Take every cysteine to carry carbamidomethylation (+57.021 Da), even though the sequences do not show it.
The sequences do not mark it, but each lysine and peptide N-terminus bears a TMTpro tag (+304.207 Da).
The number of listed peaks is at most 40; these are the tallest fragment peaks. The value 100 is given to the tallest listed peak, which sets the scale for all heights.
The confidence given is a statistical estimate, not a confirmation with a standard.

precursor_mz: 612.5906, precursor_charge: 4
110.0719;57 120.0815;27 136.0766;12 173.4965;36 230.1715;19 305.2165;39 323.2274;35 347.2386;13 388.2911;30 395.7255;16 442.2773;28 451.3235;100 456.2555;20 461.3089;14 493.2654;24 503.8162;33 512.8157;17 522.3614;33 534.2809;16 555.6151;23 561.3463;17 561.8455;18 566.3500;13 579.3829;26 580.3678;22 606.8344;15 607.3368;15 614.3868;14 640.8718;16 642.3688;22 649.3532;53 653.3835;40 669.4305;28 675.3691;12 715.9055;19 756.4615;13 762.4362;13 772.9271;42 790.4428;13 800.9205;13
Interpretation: KGPN[+0.9840]GYGFNLHSDK (0.95)
Modifications: deamidation on N4; Chemical formula: C92[13C]21H174N22[15N]6O31; Monoisotopic mass: 2446.3426 Da; Precursor mass error: -3.8 ppm; Share of listed intensity explained: 43%; Bond coverage: 8 of 13; Species: Mus musculus; Observed mass: 2446.333 Da; Residues whose order the peaks leave open: K1-N4, G5-G7
Assigned peaks:
- imm H, 110.07
- imm F, 120.08
- imm Y, 136.08
- intact tag, 305.22
- y4(2+), 395.73
- y1, 451.32
- b4(2+), 503.82
- y2, 566.35
- b7(2+), 642.37
- y3, 653.38
- b8(2+), 715.91
- b9(2+), 772.93
- y4, 790.44

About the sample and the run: The material is from Mus musculus. For digestion, trypsin was used. Spectra were acquired by HCD fragmentation; the instrument was Orbitrap Fusion.